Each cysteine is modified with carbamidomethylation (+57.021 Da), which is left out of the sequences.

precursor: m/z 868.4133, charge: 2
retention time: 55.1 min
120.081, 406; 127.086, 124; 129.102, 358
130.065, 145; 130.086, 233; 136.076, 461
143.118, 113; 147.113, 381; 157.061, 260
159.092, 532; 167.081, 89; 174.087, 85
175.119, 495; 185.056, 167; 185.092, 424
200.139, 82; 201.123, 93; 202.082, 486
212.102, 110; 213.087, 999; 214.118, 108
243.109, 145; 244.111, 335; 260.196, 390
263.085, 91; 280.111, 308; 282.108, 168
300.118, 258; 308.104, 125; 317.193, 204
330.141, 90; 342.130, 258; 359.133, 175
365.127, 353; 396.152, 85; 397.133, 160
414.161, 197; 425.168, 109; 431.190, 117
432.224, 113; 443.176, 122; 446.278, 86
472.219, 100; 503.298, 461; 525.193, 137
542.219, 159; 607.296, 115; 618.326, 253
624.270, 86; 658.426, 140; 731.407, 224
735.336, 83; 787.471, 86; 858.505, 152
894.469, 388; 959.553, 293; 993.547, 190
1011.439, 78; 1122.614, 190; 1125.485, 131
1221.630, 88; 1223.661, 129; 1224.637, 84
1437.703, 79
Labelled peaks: y1-H2O = 129.102, y1-NH3 = 130.086, immonium Y = 136.076, y1 = 147.113, immonium W = 159.092, a2 = 174.087, b2-NH3 = 185.056, b2 = 202.082, y2 = 260.196, b3-NH3 = 282.108, int PDS = 300.118, int SNQ = 330.141, int DGW = 359.133, b4-H2O = 396.152, b4-NH3 = 397.133, b4 = 414.161, y3 = 446.278, int LDGW = 472.219, y4 = 503.298, int PDSNQ = 542.219, y5 = 618.326, y6 = 731.407, y7 = 894.469, y8 = 993.547, y12 = 1437.703
Proposed peptide: SNPDSNQVYLDGWLK (90%)
Chemical formula: C77H114N20O26
Calculated mass: 1734.8213 Da
Explained intensity: 45%
Backbone bonds with an ion: 11 of 14
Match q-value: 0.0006
Neutral mass: 1734.812 Da
Stretches of unproven order: S1-N2, S5-Q7
Looks chimeric with: GLPDETYTAESIALVR/2 at m/z 867.95, with y1 = 175.119, y6 = 658.426, y7 = 787.471, y8 = 858.505, y9 = 959.553, y10 = 1122.614, y11 = 1223.661

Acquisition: The protease here was trypsin. The experiment used HCD for fragmentation.